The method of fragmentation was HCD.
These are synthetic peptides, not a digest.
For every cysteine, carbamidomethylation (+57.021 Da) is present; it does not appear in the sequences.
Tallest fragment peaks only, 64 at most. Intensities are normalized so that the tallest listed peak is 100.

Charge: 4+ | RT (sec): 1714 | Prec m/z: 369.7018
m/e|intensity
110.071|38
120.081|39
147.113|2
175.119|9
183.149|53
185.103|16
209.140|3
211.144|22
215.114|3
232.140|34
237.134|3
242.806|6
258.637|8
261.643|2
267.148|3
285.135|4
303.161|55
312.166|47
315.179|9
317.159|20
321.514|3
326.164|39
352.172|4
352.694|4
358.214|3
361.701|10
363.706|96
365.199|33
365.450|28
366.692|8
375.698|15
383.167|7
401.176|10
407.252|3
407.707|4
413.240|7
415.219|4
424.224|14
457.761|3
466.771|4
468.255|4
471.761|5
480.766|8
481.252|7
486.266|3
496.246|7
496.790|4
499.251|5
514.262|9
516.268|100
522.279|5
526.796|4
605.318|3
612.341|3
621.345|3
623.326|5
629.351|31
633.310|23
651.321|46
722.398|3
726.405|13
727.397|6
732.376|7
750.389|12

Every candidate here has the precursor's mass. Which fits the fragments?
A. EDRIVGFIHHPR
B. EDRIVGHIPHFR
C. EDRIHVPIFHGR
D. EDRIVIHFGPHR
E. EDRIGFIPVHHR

C

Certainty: 0.99
Marked peaks:
516.268	y4
363.706	y6++
183.149	int(PI-CO)
651.321	b5
120.081	Imm-F
326.164	b5++
110.071	Imm-H
232.140	y2
365.199	precursor-H2O++++
629.351	y5
365.450	precursor-NH3++++
633.310	b5-H2O
211.144	int(PI)
317.159	b5-H2O++
185.103	y3++
375.698	b6++
424.224	b7++
726.405	y6
750.389	b6
401.176	b3
514.262	b4
315.179	y5++
175.119	y1
258.637	y4++
366.692	b6-H2O++
480.766	b8++
732.376	b6-H2O
496.246	b4-H2O
413.240	y7++
383.167	b3-H2O
242.806	y6+++
522.279	int(DRIH)
623.326	a5
471.761	b8-H2O++
352.172	y3-NH3
415.219	b7-H2O++
285.135	int(FH)
237.134	int(HV)
321.514	y8+++
486.266	a4
209.140	int(HV-CO)
407.252	int(RIH)
722.398	a6
215.114	y2-NH3
358.214	int(PIF)